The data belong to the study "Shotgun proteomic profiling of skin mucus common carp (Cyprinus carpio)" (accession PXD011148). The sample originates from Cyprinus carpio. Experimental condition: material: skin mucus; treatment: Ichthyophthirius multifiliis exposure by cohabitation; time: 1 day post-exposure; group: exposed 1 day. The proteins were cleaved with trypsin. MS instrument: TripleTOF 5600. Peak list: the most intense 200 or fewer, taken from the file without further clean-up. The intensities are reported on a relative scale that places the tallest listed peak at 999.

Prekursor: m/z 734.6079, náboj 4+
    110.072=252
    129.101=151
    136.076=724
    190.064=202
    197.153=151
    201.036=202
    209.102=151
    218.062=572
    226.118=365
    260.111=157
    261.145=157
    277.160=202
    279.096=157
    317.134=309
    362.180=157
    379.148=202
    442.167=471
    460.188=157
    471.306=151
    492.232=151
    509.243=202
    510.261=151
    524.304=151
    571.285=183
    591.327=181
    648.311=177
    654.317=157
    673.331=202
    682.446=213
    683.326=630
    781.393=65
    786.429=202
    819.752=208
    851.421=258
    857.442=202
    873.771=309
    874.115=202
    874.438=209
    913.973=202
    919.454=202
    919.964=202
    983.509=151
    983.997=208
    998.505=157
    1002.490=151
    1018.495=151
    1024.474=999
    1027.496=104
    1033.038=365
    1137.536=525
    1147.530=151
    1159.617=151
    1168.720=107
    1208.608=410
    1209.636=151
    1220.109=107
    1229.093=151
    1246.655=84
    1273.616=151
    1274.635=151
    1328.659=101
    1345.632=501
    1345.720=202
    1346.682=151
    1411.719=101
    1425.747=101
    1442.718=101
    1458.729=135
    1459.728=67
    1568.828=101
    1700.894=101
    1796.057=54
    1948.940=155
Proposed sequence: GC[+57.0215]VYDYIVQHELLHALGFHHEQNR
ID confidence: secure
Mods: carbamidomethylation on C2 | Mass error: +1.4 ppm | Matched intensity: 49% | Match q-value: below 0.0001 | Order not shown by the fragments: G1-C2, Y4-I7, G17-H19, H20-R24
Peak labels: 110.07 is immonium H, 136.08 is immonium Y, 190.06 is a2+, 218.06 is b2+, 317.13 is b3+, 442.17 is int YDY, 673.33 is y11++, 683.33 is y5+, 786.43 is y13++, 873.77 is y21+++, 919.45 is y15++, 983.51 is y16++, 1024.47 is y8+, 1033.04 is y17++, 1137.54 is y9+, 1208.61 is y10+, 1220.11 is y20-NH3++, 1328.66 is y11-NH3+, 1345.63 is y11+, 1458.73 is y12+, 1459.73 is y12+ M+1, 1700.89 is y14+, 1948.94 is y16-NH3+